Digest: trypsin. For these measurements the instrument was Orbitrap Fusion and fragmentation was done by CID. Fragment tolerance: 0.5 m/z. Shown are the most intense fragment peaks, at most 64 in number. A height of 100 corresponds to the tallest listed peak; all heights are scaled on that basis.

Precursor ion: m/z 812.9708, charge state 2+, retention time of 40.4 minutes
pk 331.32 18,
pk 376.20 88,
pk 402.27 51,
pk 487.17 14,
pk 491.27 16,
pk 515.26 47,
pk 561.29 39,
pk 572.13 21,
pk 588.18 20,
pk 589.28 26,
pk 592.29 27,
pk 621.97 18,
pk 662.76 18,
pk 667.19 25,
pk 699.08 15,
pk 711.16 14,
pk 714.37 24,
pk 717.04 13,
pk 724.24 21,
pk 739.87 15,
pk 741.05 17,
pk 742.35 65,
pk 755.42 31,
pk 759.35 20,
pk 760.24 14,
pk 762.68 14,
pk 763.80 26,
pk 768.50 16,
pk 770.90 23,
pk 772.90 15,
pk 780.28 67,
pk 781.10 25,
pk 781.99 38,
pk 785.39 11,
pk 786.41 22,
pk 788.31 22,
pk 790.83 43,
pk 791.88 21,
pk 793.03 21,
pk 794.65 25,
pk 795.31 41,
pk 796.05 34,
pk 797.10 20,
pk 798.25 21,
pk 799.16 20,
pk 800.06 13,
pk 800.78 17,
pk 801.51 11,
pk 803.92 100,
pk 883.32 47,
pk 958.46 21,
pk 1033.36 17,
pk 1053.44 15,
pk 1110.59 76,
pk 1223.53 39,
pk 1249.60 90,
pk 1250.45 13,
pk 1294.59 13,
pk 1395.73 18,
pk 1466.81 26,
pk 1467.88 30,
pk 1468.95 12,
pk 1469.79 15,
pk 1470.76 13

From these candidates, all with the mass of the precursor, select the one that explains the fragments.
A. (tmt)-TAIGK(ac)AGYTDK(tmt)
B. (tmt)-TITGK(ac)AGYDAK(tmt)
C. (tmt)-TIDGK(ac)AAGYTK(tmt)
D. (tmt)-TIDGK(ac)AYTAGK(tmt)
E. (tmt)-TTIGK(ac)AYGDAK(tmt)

The answer is A, (tmt)-TAIGK(ac)AGYTDK(tmt).

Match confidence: confident, 99%
Ion assignments:
ion	m/z
y1	376.20
y2	491.27
y3	592.29
y4	755.42
y6	883.32
y7	1053.44
y8	1110.59
y9	1223.53
y10	1294.59
b1	331.32
b2	402.27
b3	515.26
b4	572.13
b5	742.35
b8	1033.36
b10	1249.60
b5-H2O	724.24
a3	487.17
b6-H2O or y5-NH3	795.31
precursor-H2O²⁺	803.92
b10+i	1250.45